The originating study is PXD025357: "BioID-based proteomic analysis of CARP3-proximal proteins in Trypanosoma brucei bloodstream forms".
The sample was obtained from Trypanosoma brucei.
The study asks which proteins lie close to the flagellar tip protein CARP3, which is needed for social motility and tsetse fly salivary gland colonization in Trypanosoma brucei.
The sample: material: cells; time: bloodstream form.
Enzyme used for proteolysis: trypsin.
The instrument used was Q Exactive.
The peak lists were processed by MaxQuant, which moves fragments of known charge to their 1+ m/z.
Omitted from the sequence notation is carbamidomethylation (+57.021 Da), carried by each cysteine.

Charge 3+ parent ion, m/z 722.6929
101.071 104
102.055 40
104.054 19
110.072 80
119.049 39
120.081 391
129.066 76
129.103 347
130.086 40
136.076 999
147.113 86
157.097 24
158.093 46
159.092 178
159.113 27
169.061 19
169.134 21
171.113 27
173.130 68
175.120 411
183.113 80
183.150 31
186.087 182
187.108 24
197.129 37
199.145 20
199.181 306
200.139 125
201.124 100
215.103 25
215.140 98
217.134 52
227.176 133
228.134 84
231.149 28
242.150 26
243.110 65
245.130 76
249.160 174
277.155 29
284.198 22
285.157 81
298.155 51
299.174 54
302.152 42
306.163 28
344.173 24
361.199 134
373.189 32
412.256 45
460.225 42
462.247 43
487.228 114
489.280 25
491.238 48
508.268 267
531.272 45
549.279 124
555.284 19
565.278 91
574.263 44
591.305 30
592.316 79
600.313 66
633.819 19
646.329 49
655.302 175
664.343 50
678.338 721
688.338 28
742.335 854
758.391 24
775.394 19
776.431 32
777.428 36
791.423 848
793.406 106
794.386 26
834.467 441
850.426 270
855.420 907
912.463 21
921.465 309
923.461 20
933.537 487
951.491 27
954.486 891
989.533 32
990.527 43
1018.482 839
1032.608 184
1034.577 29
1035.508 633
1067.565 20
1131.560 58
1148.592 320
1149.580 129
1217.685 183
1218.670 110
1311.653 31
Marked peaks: y1 = 175.120; y2 = 361.199; y3 = 508.268; y4 = 655.302; y5 = 742.335; y6 = 855.420; y7 = 1018.482; y8 = 1131.560; b2^2+ = 158.093; b3 = 462.247; b4 = 549.279; b5 = 646.329; b6 = 793.406; b7 = 850.426; b8 = 921.465; b9 = 1035.508; b10 = 1148.592; b11 = 1311.653; y2-17 = 344.173; y3-17 = 491.238; y4-64 = 591.305; y6-64 = 791.423; y7-64 = 954.486; y8-64 = 1067.565; y11-18^2+ = 678.338; b2-17 = 298.155; b4-18 = 531.272; b6-18 = 775.394; internal GA-28 = 101.071; internal GA = 129.066; internal LS-28 = 173.130; internal LS-18 = 183.113; internal AN = 186.087; internal NL-28 = 200.139; internal LS = 201.124; internal PF-28 = 217.134; internal NL = 228.134; internal GAN = 243.110; internal PF = 245.130; internal LY-28 = 249.160; internal LY = 277.155; internal ANL = 299.174; internal PFG = 302.152; internal PFGA = 373.189; internal PFGAN = 487.228; internal PFGANL = 600.313; imm(M) = 104.054; imm(F) = 120.081; imm(Y) = 136.076; imm(W) = 159.092
Possible identities:
1. KWFSPFGANLYLSM[+15.9949]FWR: firm
Modified residues: oxidation on M14; Bond coverage: 15 of 16; From protein: Bifunctional ligase/repressor BirA (birA, P06709); Taxon: Escherichia coli; Observed mass: 2165.057 Da